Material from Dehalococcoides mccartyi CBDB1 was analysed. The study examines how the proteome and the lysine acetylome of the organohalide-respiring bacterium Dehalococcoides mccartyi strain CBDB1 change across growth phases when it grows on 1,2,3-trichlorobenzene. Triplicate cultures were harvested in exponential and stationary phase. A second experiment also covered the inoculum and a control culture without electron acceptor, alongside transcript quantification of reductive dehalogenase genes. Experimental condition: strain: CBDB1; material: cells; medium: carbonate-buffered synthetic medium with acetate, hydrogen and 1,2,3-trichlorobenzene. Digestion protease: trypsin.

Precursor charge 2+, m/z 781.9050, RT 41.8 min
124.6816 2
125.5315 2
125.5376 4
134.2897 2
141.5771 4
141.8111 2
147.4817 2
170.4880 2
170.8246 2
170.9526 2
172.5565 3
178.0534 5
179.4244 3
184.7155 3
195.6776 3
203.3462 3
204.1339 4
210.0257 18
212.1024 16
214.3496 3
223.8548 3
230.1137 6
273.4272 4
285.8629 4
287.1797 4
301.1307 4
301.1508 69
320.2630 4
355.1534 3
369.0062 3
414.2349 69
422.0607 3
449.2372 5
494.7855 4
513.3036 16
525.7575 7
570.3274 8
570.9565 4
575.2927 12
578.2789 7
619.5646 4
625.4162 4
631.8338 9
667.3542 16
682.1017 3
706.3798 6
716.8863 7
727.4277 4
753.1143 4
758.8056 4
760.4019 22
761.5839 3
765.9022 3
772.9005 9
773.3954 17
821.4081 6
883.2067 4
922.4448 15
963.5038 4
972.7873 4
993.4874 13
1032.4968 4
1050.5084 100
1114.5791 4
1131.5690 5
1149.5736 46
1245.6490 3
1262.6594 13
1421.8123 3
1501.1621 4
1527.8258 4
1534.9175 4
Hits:
1. [Carbamyl]-SVALVGATDKEGSTGK: strong, 90%
Modified residues: carbamylation on the N-terminus
Formula: C64H111N19O26
Calculated monoisotopic mass: 1561.7948 Da
Error: +0.4 ppm
Bonds covered: 12 of 15
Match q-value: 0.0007
Protein: Acetyl-CoA synthetase (cbdbA1077, A0A916KMQ7)
Precursor neutral mass: 1561.795 Da
Order not shown by the fragments: G12-T14, G15-K16
Fragment matches:
m/z 204.1339: y2
m/z 212.1024: b2-H2O
m/z 230.1137: b2
m/z 301.1508: b3
m/z 414.2349: b4
m/z 449.2372: y5
m/z 513.3036: b5
m/z 525.7575: y11²⁺
m/z 570.3274: b6
m/z 575.2927: y12²⁺
m/z 578.2789: y6
m/z 631.8338: y13²⁺
m/z 667.3542: y14²⁺
m/z 706.3798: y7
m/z 716.8863: y15²⁺
m/z 772.9005: parent-H2O²⁺
m/z 773.3954: parent-NH3²⁺
m/z 821.4081: y8
m/z 922.4448: y9
m/z 993.4874: y10
m/z 1032.4968: y11-H2O
m/z 1050.5084: y11
m/z 1114.5791: b11
m/z 1131.5690: y12-H2O
m/z 1149.5736: y12
m/z 1262.6594: y13